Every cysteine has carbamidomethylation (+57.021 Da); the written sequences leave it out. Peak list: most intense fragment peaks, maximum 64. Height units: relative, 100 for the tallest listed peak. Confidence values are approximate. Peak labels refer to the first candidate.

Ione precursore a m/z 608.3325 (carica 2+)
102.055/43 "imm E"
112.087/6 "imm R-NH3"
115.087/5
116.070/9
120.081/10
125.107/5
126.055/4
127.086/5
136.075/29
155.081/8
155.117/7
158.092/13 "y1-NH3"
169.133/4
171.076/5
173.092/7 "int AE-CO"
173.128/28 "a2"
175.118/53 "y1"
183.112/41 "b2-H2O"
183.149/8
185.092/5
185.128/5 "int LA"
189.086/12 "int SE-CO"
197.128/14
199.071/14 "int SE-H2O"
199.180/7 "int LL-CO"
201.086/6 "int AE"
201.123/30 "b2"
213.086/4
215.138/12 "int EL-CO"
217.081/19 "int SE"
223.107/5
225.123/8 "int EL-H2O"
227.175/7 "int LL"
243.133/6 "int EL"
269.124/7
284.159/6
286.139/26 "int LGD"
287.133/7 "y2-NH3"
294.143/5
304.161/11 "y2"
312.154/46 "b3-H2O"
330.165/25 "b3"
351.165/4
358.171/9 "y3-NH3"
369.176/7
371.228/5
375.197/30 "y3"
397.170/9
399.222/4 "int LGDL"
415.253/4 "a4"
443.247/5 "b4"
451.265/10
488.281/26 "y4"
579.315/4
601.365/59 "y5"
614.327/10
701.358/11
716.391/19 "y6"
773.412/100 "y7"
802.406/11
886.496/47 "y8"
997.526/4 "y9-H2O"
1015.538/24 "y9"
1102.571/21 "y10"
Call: LSELGDLLAER, 0.99
Precursor error: -0.2 ppm
Bonds covered: 10 of 10
Protein match: Integrin beta (bma-pat-3, A0A0K0JT35)
Observed mass: 1214.650 Da

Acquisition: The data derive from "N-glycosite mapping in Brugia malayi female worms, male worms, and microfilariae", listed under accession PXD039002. Sample: Brugia malayi. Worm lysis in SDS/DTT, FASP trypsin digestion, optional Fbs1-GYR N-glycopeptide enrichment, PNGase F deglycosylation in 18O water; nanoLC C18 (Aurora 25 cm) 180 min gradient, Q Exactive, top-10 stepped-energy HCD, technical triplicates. Experimental condition: material: microfilariae; time: microfilariae; treatment: PNGase F deglycosylation in 18O water; extract: total tryptic peptides (no enrichment). Proteins were digested with trypsin. The peptide ions were fragmented by HCD; the mass spectrometer was Q Exactive.